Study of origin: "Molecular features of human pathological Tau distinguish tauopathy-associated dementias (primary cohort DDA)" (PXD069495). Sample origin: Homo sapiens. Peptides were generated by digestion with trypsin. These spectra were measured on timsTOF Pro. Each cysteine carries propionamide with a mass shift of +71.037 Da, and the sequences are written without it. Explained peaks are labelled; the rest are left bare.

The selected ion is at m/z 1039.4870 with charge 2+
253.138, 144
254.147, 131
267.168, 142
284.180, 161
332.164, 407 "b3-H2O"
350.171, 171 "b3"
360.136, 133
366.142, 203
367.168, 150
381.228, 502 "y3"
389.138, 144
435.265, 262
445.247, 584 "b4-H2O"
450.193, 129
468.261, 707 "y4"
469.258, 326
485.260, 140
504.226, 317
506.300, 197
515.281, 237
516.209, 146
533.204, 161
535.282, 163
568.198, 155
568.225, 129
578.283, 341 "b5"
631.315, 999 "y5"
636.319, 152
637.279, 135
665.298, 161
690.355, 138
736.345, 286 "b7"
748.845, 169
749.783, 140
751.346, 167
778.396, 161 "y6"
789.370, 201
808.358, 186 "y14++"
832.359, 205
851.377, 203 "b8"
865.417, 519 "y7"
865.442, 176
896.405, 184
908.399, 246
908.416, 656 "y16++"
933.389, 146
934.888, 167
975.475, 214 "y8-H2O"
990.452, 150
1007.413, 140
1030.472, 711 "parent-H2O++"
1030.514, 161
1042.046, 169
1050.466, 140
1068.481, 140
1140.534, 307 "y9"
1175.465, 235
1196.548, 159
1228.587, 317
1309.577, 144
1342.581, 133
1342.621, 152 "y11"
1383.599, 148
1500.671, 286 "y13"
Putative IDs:
* VYSLDSADSFQSFYSPHK, high
Modified residues: none | Error: +8.0 ppm | Explained intensity: 48% | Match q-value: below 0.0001 | Protein match: Syntaxin-binding protein 1 (STXBP1, P61764) | Order not shown by the fragments: V1-Y2, S6-A7, F10-Q11, P16-K18